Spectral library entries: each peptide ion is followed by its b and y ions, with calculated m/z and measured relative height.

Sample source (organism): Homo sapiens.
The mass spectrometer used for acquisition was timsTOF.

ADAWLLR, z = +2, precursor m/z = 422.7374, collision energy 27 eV
- 187.071   22 [b2]
- 288.203   57 [y2]
- 401.287   55 [y3]
- 444.188   80 [b4]
- 587.366   100 [y4]
- 658.404   97 [y5]
- 773.430   95 [y6]

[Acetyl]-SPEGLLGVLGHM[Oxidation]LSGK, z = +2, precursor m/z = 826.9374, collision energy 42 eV
- 526.251   44 [b5]
- 639.335   59 [b6]
- 696.356   100 [b7]
- 858.450   26 [y8]
- 957.519   81 [y9]
- 1014.540   81 [y10]
- 1102.589   41 [b11]
- 1127.624   83 [y11]
- 1426.772   27 [y14]

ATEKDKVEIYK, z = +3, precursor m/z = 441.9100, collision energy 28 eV
- 310.176   50 [y2]
- 423.260   51 [y3]
- 430.230   51 [b4]
- 511.798   67 [y8²⁺]
- 552.303   79 [y4]
- 576.319   88 [y9²⁺]
- 626.843   97 [y10²⁺]
- 651.371   100 [y5]
- 673.352   54 [b6]
- 772.420   22 [b7]
- 779.466   79 [y6]
- 894.493   90 [y7]
- 901.463   74 [b8]
- 1022.588   24 [y8]

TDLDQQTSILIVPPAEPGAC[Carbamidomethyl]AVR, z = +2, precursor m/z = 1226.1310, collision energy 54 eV
- 701.310   63 [b6]
- 802.358   56 [b7]
- 889.390   73 [b8]
- 1115.558   40 [b10]
- 1124.552   57 [y11]
- 1223.620   100 [y12]
- 1228.642   49 [b11]
- 1449.788   59 [y14]

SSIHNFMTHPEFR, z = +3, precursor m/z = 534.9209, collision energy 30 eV
- 322.187   62 [y2]
- 343.174   29 [y5²⁺]
- 425.214   14 [b4]
- 451.230   46 [y3]
- 459.219   26 [y7²⁺]
- 539.257   16 [b5]
- 548.283   100 [y4]
- 589.774   21 [y9²⁺]
- 658.304   27 [y10²⁺]
- 685.342   37 [y5]
- 686.326   42 [b6]
- 714.846   12 [y11²⁺]
- 786.389   12 [y6]
- 817.366   17 [b7]
- 917.430   24 [y7]
- 918.414   19 [b8]
- 1064.498   11 [y8]
- 1178.541   18 [y9]

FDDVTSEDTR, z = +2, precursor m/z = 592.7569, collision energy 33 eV
- 263.103   47 [b2]
- 276.167   54 [y2]
- 378.130   34 [b3]
- 391.194   10 [y3]
- 520.236   26 [y4]
- 607.268   57 [y5]
- 708.316   100 [y6]
- 807.384   27 [y7]
- 922.411   35 [y8]
- 1037.438   34 [y9]